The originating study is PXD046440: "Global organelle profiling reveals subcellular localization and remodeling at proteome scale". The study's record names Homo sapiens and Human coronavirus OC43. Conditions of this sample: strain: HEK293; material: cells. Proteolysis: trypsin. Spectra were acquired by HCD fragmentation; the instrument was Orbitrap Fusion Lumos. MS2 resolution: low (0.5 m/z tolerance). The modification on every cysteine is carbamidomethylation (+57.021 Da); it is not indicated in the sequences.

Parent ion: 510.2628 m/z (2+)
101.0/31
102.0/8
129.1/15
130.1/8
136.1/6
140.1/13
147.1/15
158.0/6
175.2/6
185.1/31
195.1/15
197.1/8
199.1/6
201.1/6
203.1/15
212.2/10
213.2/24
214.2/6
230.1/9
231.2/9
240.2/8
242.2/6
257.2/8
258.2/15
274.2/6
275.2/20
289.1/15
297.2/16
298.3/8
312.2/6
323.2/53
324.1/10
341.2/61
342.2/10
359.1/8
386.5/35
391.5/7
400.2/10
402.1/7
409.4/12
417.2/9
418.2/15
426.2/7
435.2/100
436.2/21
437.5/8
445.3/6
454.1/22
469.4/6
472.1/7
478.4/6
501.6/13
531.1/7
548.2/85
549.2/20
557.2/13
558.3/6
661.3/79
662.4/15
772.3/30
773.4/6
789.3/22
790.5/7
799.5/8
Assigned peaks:
m/z 147.1: y1 +K
m/z 275.2: y2 +Q
m/z 435.2: y3 +C
m/z 548.2: y4 +I
m/z 661.3: y5 +L
m/z 789.3: y6 +Q
m/z 359.1: b3 +ETQ
m/z 472.1: b4 +L
m/z 129.1: y1-H2O
m/z 257.2: y2-H2O
m/z 258.2: y2-NH3
m/z 417.2: y3-H2O
m/z 531.1: y4-NH3
m/z 772.3: y6-NH3
m/z 341.2: b3-H2O
m/z 454.1: b4-H2O
m/z 203.1: a2
m/z 557.2: a5
m/z 436.2: y3 isotope
m/z 549.2: y4 isotope
m/z 662.4: y5 isotope
m/z 773.4: y6-NH3 isotope
m/z 790.5: y6 isotope
Best candidate: ETQLICQK - 99%
Mods: only the fixed ones | Elemental formula: C42H74N12O15S | Theoretical neutral mass: 1018.5117 Da | Intensity explained: 55% | Organism: Homo sapiens | Order not shown by the fragments: E1-T2